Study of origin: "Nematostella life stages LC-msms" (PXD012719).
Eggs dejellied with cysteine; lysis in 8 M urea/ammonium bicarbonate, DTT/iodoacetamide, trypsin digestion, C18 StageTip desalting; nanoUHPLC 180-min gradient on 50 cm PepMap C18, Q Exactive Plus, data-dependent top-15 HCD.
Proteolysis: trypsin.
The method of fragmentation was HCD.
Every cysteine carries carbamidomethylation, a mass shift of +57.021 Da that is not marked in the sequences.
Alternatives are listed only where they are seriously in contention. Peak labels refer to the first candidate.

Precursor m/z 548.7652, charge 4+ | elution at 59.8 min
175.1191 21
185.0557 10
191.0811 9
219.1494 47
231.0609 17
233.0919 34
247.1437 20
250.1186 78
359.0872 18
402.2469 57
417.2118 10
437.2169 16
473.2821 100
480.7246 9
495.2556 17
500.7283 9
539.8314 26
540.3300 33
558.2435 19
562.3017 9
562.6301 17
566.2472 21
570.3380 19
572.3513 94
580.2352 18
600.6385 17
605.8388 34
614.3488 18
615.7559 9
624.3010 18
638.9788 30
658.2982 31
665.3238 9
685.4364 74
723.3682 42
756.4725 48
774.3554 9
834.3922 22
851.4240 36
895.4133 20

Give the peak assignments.
175.1191: y1
231.0609: int(DD)
250.1186: a2
402.2469: y4
473.2821: y5
562.3017: y17³⁺
572.3513: y6
600.6385: y18³⁺
605.8388: y12²⁺
638.9788: y19³⁺
685.4364: y7
756.4725: y8

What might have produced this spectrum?
#1 NYDDGSSDKPYGHALVAGVAR: 0.99

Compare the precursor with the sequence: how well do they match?
The expected m/z is 548.7646, making the error +1.0 ppm.